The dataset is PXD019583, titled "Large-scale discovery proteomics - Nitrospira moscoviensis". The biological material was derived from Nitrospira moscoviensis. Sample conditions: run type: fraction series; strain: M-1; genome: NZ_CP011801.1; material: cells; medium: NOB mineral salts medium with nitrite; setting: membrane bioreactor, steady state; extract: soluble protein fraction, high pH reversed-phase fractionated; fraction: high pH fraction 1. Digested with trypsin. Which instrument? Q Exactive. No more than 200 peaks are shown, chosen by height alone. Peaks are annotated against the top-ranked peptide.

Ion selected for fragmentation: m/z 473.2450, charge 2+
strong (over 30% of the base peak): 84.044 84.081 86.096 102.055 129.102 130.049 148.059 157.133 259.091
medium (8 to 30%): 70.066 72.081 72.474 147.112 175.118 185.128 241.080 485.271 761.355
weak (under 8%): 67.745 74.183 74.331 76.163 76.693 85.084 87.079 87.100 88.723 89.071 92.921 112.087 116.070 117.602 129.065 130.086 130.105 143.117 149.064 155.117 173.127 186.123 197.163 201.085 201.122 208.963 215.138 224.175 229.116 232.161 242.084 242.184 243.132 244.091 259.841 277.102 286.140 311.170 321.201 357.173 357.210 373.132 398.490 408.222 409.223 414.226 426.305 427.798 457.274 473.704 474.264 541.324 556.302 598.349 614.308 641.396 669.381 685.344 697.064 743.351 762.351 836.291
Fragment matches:
148.059 y1
277.102 y2
761.355 y7
185.128 b2
426.305 b4
541.324 b5
598.349 b6
669.381 b7
130.049 y1-H2O
259.091 y2-H2O
743.351 y7-H2O
157.133 a2
641.396 a7
129.065 internal-GA
201.085 internal-AE
201.122 internal-LD-CO
229.116 internal-LD
242.184 internal-LK
244.091 internal-DGA
357.173 internal-LDGA
357.210 internal-KLD
373.132 internal-DGAE
84.044 imm. E-H2O
84.081 imm. K-NH3
86.096 imm. L/I
102.055 imm. E
85.084 imm. K-NH3 isotope
87.100 imm. L/I isotope
149.064 y1 isotope
Ranking:
* ALKLDGAEE 0.99
Precursor error: -6.4 ppm; Explained intensity: 66%; Bond coverage: 6 of 8; Order not shown by the fragments: A1-L2, K3-L4